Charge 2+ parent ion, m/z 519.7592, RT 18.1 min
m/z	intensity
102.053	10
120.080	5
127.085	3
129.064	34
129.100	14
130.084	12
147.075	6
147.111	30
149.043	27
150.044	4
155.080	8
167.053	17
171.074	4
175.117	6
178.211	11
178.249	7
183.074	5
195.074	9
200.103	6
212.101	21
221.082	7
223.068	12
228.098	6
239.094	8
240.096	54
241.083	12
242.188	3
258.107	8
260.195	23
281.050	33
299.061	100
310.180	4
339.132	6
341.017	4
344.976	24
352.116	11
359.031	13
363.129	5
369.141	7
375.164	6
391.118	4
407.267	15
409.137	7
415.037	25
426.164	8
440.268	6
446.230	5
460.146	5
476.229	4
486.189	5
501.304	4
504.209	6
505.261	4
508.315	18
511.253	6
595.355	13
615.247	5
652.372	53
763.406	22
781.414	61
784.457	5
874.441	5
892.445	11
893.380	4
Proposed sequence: EQEGSTFLK (almost certain)
Modified residues: none
Chemical formula: C45H71N11O17
Precursor mass error: +0.9 ppm
Backbone bonds with an ion: 7 of 8
Protein match: Uncharacterized protein (I4F81_009291, A0ACC3C914)
Position in protein: 233-241
Fragment assignments: y7 (781.414), b2-H2O (240.096), y6 (652.372), y1 (147.111), y2 (260.195), y7-H2O (763.406), y4 (508.315), y3 (407.267), y5 (595.355), y1-NH3 (130.084), b2-NH3 (241.083), y8-NH3 (892.445), a1 (102.053), b2 (258.107), b4-H2O (426.164), b3-H2O (369.141), prec-NH3++ (511.253), y8-H2O++ (446.230), F immonium (120.080), y2-H2O (242.188)

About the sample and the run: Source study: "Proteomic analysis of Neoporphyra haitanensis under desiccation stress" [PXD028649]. The sample was sourced from Pyropia haitanensis. The digest was prepared with trypsin. Note that the data were acquired on Orbitrap Fusion Lumos with HCD fragmentation.